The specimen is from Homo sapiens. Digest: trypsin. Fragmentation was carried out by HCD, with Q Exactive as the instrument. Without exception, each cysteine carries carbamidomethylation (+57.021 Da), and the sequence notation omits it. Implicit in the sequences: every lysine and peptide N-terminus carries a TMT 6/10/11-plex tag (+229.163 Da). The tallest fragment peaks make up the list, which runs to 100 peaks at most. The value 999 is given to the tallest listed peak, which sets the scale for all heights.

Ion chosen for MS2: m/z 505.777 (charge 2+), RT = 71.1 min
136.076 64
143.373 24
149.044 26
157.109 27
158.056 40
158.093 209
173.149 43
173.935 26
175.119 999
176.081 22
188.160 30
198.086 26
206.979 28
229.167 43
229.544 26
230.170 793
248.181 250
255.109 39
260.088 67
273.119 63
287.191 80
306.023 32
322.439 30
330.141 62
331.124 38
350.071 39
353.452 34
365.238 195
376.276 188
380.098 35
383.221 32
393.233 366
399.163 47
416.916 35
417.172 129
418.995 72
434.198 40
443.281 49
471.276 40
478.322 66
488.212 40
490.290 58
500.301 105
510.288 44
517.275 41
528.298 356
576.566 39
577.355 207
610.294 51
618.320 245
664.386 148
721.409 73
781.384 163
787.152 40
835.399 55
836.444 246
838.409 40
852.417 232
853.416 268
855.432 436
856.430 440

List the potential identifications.
YLASGDR [90%]

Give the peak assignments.
136.076 = imm Y | 157.109 = y1-18 | 158.093 = y1-17 | 175.119 = y1 | 230.170 = tag ion | 260.088 = SGD internal | 273.119 = y2-17 | 330.141 = y3-17 | 331.124 = ASGD internal | 365.238 = a1 | 393.233 = b1 | 417.172 = y4-17 | 434.198 = y4 | 478.322 = a2 | 488.212 = y5-17 | 577.355 = b3 | 618.320 = y6 | 664.386 = b4 | 721.409 = b5